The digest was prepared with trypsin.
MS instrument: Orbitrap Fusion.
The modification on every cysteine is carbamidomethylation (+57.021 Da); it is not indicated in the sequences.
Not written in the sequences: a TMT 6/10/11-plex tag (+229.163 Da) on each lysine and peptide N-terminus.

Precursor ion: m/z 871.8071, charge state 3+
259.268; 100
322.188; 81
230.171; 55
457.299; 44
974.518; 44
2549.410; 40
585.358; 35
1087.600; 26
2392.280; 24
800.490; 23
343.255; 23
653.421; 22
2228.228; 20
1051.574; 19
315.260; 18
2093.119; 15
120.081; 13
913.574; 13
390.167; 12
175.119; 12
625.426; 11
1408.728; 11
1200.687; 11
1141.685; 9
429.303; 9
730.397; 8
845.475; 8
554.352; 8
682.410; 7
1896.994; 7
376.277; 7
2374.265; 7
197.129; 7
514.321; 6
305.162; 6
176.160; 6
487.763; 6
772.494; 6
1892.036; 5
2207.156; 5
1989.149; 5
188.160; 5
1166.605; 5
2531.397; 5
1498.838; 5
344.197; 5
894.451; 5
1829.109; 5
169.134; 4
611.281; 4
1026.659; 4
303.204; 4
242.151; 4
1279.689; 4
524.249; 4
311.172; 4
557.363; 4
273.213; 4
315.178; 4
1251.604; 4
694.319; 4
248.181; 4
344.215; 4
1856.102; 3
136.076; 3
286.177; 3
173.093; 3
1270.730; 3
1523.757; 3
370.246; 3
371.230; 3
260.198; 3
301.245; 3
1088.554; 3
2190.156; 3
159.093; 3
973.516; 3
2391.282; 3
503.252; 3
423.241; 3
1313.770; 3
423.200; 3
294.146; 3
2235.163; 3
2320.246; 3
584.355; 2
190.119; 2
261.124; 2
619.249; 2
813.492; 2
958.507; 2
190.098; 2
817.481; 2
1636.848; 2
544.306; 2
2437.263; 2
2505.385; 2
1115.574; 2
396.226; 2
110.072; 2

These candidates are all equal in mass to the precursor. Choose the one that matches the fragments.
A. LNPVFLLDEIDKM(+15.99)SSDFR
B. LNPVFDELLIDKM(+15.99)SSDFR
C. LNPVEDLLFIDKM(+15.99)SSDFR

A, peptide LNPVFLLDEIDKM(+15.99)SSDFR. b and y ions that find a matching peak: 16 for A, 13 for B and 12 for C.

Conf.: 99%
Explained peaks: 175.119 (y1), 322.188 (y2), 524.249 (y4), 611.281 (y5), 1115.574 (y7), 343.255 (b1), 457.299 (b2), 554.352 (b3), 653.421 (b4), 800.490 (b5), 913.574 (b6), 1026.659 (b7), 1141.685 (b8), 1270.730 (b9), 1498.838 (b11), 1856.102 (b12), 305.162 (y2-NH3), 694.319 (y6-CH4SO), 1051.574 (y7-CH4SO), 1166.605 (y8-CH4SO), 1279.689 (y9-CH4SO), 1408.728 (y10-CH4SO), 1523.757 (y11-CH4SO), 1636.848 (y12-CH4SO), 1896.994 (y14-CH4SO), 2093.119 (y16-CH4SO), 2207.156 (y17-CH4SO), 2228.228 (b16-CH4SO), 315.260 (a1), 429.303 (a2), 625.426 (a4), 772.494 (a5), 311.172 (internal NPV), 344.197 (internal PVF), 120.081 (imm(F)), 230.171 (tag ion)